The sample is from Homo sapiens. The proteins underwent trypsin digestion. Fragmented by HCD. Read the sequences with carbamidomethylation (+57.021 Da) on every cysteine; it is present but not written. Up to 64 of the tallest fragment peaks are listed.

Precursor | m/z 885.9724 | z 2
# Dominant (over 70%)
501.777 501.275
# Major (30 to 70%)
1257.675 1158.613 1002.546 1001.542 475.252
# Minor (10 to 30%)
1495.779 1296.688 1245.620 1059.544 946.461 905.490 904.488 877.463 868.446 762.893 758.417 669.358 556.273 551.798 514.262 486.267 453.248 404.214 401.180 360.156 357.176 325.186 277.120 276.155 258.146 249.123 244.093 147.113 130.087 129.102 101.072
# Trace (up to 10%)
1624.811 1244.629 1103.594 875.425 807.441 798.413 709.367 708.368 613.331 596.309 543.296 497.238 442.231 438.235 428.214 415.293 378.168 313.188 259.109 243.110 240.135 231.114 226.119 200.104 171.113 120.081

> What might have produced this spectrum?
1. ASQNLVVLAREDAGAEK | 99%

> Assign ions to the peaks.
475.25 = y5, 1158.61 = y11, 1257.68 = y12, 877.46 = p-NH3++, 1296.69 = b12, 147.11 = y1, 1059.54 = y10, 514.26 = b5, 946.46 = y9, 129.10 = y1-H2O, 130.09 = y1-NH3, 244.09 = int. DAG, 101.07 = Q immonium, 258.15 = y2-H2O, 401.18 = b4, 276.16 = y2, 486.27 = a5, 404.21 = y4, 1495.78 = b15, 497.24 = b5-NH3, 875.43 = y8, 613.33 = b6, 596.31 = b6-NH3, 200.10 = int. AGA

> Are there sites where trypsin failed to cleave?
1 (after R10).

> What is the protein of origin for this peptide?
Protein unc-45 homolog A (UNC45A, Q9H3U1), residues 174 to 190.

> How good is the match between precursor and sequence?
The calculated m/z comes out at 885.9709, for an error of +1.7 ppm.